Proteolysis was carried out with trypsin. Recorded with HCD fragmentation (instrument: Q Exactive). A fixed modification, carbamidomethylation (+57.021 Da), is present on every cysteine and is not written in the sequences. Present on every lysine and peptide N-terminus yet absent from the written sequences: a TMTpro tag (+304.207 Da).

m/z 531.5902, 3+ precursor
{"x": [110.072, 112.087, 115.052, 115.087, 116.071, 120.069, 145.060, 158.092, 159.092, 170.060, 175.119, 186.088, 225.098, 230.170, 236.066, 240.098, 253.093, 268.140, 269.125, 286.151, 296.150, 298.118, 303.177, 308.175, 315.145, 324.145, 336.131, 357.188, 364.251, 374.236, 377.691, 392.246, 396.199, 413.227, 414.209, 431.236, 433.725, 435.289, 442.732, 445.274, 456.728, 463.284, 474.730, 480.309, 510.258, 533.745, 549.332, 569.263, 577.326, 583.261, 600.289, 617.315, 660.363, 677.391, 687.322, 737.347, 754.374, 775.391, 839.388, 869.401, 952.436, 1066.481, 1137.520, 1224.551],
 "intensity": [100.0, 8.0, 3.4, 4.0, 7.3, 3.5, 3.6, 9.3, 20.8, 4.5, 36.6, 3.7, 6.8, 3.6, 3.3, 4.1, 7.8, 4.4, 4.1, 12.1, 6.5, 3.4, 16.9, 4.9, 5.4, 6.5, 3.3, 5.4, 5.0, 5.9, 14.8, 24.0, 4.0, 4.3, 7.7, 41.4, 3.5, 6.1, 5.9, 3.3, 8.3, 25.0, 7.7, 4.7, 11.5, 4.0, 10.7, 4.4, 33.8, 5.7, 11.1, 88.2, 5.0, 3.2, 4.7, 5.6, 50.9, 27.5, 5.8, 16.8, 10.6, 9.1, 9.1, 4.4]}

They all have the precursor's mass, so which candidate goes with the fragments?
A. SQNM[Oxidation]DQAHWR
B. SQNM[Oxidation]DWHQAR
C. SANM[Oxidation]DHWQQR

C
b and y ions matched: 2 for A, 2 for B and 11 for C.

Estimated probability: 0.99
Marked peaks: imm. H at 110.072; y4 at 617.315; y5 at 754.374; y3 at 431.236; y1 at 175.119; b3 at 577.326; b5-64 at 775.391; b2 at 463.284; b1 at 392.246; imm. W at 159.092; y2 at 303.177; y6 at 869.401; y5^2+ at 377.691; y2-17 at 286.151; prec-64^3+ at 510.258; y4-17 at 600.289; a3 at 549.332; y7-64 at 952.436; y1-17 at 158.092; y8-64 at 1066.481; y9-64 at 1137.520; imm. R-17 at 112.087; int. DH at 253.093; y3-17 at 414.209; int. DH-28 at 225.098; int. HW at 324.145; int. HW-28 at 296.150; a2 at 435.289; b5 at 839.388; y5-17 at 737.347; int. WQ at 315.145; b4-64 at 660.363; a1 at 364.251; y3-18 at 413.227; int. AN at 186.088; b2-18 at 445.274